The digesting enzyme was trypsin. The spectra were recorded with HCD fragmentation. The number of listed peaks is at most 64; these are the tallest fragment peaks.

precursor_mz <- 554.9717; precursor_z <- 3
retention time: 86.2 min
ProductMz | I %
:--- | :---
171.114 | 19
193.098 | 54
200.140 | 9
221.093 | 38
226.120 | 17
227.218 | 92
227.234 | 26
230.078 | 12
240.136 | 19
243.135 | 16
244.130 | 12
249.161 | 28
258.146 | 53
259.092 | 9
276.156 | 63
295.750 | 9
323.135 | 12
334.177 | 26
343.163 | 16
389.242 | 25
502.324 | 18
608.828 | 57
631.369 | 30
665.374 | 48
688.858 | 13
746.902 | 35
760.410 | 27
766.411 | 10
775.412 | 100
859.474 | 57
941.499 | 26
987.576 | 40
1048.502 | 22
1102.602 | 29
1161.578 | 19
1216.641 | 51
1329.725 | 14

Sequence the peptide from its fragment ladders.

Precursor neutral mass is 1661.893 Da (m/z 554.9717, charge state 3+).

y ladder from the C-terminus, baseline water + proton = 19.018:
y2 276.156: +257.138 = maybe E + K, or R + T; order not shown
y3 389.242: +113.086 = L/I
y4 502.324: +113.082 = L/I
y5 631.369: +129.045 = E
y6 760.410: +129.041 = E
y7 859.474: +99.064 = V
y8 987.576: +128.102 = K
y9 1102.602: +115.026 = D
y10 1216.641: +114.039 = N
y11 1329.725: +113.084 = L/I
What is left from the last y ion to MH+: 333.18 = a gap, left open

With a proton (1.007) as the starting point, the b ladder from the N-terminus reads:
b2 171.114: +170.107 = maybe A + V, or G + L/I; order not shown
b3 334.177: +163.063 = Y
b(n) 1161.578: +827.401 = a gap, left open

The steps fix [170.107 Da]YLNDKVEELL[257.138 Da], where a mass stands for residues that they leave open. Read L as L or I.

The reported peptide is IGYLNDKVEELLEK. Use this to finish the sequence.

170.107: IG, 170.106 by calculation
257.138: EK, 257.138 by calculation
The peptide's calculated mass is 1661.888 Da.

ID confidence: almost certain, 99%
Annotation: 276.156 [y(2)], 389.242 [y(3)], 502.324 [y(4)], 631.369 [y(5)], 760.410 [y(6)], 859.474 [y(7)], 987.576 [y(8)], 1102.602 [y(9)], 1216.641 [y(10)], 608.828 [y(10)^2+], 1329.725 [y(11)], 665.374 [y(11)^2+], 746.902 [y(12)^2+], 775.412 [y(13)^2+], 171.114 [b(2)], 334.177 [b(3)], 1161.578 [b(10)], 258.146 [y(2)-H2O], 766.411 [y(13)-H2O^2+], 193.098 [int. GY-CO], 221.093 [int. GY], 230.078 [int. ND], 243.135 [int. EL], 244.130 [int. DK], 259.092 [int. EE], 343.163 [int. LND]